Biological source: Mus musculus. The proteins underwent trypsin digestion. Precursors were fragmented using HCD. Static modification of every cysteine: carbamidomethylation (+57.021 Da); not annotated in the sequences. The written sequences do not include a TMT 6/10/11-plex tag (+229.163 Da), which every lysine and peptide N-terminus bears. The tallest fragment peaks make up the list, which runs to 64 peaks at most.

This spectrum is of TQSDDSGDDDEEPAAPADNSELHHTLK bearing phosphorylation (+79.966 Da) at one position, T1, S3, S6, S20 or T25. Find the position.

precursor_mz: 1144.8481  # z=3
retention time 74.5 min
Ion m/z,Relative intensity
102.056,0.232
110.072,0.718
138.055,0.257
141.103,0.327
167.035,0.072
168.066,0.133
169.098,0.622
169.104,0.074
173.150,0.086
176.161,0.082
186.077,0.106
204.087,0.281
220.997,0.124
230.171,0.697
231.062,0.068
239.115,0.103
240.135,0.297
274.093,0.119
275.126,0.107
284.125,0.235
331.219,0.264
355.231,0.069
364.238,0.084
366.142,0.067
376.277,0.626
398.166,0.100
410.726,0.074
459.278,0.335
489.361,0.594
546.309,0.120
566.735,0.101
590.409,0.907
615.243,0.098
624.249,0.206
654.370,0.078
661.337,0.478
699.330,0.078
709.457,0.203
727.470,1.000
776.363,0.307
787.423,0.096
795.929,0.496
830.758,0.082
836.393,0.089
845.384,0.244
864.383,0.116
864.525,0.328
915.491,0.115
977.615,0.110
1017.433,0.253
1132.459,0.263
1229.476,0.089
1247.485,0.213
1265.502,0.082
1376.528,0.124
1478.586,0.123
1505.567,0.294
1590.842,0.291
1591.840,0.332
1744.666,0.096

Take b3 at 546.309, b4 at 661.337 and b5 at 776.363: this evidence fits S6 and not S3. Ion(s) b2 at 459.278, b4 at 661.337 and b5 at 776.363: match for S6, no match for T1. There is a fit between y12++ at 795.929, y15++ at 915.491 and y12 at 1590.842 and S6, and none between y12++ at 795.929, y15++ at 915.491 and y12 at 1590.842 and S20. The modification lies on S6, hence TQSDDS[Phospho]GDDDEEPAAPADNSELHHTLK.

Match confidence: 99%
Annotated peaks:
- y4, 727.47
- y3, 590.41
- imm. H, 110.07
- cleaved tag, 230.17
- y1, 376.28
- PA internal, 169.10
- y2, 489.36
- y12++, 795.93
- b4, 661.34
- b2, 459.28
- y12 13C, 1591.84
- y5, 864.53
- PA-CO internal, 141.10
- b5, 776.36
- PAA internal, 240.14
- b12-H3PO4, 1505.57
- y12, 1590.84
- b1, 331.22
- b9-H3PO4, 1132.46
- b8-H3PO4, 1017.43
- b6-H3PO4, 845.38
- PAD internal, 284.13
- imm. E, 102.06
- b10-H3PO4, 1247.49
- y4-H2O, 709.46
- b11-H3PO4, 1376.53
- b3, 546.31
- y15++, 915.49
- y6, 977.62
- HH internal, 275.13
- HT internal, 239.12
- PADN internal, 398.17
- y4++, 364.24
- y9++, 654.37
- y4-H2O++, 355.23
- DD internal, 231.06